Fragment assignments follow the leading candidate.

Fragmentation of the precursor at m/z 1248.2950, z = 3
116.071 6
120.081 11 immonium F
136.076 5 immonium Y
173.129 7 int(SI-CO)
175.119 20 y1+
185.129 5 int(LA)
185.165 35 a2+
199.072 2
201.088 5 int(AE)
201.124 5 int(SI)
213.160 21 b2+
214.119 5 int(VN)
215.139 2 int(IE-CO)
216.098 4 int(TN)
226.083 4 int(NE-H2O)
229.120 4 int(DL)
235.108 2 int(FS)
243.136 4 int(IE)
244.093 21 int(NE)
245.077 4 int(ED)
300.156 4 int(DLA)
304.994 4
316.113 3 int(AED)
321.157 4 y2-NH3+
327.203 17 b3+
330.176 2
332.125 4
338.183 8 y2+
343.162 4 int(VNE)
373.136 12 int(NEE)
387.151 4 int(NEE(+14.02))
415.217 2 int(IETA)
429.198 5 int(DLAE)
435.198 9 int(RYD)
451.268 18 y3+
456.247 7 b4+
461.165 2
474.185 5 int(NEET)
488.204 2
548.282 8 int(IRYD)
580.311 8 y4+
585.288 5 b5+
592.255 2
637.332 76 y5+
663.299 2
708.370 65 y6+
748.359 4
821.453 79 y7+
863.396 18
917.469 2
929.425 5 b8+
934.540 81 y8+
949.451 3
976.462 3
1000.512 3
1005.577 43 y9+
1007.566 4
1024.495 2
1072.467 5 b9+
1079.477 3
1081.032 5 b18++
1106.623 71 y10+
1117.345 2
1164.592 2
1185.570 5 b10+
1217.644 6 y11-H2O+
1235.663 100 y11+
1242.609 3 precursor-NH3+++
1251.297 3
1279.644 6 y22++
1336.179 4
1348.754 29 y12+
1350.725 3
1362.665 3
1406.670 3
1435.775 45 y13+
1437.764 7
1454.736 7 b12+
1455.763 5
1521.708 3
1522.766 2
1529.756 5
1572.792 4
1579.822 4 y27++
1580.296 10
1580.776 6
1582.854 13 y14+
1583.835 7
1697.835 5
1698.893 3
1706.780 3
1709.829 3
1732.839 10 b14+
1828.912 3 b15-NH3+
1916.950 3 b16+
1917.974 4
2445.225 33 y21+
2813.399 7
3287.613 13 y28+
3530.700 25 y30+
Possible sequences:
#1 IVNEETNEE(+14.02)LIRYDLAEDFSIETAIIAGELYR (prob. 80%)
#2 IVNEETNE(+14.02)ELIRYDLAEDFSIETAIIAGELYR (prob. 5%)
From protein: General stress protein 16U (yceD, P80875)
Location: 132-163
Taxon: Bacillus subtilis

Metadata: Sample: Bacillus subtilis subsp. subtilis str. 168. Sample conditions: strain: 168. enzyme=trypsin. Instrument | Q Exactive.